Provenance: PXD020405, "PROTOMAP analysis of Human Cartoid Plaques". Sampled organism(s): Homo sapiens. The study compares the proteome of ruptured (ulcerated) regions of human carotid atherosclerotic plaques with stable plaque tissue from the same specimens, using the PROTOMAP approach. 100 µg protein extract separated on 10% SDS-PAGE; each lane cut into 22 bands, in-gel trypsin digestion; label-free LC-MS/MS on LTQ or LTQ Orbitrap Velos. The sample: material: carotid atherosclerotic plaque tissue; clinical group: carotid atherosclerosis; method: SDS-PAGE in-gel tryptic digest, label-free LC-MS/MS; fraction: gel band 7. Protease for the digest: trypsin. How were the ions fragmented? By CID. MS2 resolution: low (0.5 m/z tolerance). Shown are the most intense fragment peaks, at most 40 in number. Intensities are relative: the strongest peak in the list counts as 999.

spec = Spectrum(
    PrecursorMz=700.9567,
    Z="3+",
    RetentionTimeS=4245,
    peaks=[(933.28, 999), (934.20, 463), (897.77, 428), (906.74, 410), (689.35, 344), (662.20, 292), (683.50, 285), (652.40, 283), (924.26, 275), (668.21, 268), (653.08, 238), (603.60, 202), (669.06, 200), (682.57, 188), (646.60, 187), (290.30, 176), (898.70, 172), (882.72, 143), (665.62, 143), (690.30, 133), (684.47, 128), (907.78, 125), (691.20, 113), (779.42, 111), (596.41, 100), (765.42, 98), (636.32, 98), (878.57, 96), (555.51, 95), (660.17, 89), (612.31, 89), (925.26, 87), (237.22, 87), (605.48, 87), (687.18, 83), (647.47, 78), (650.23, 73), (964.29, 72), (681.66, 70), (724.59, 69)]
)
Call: unknown
Observed mass: 2099.848 Da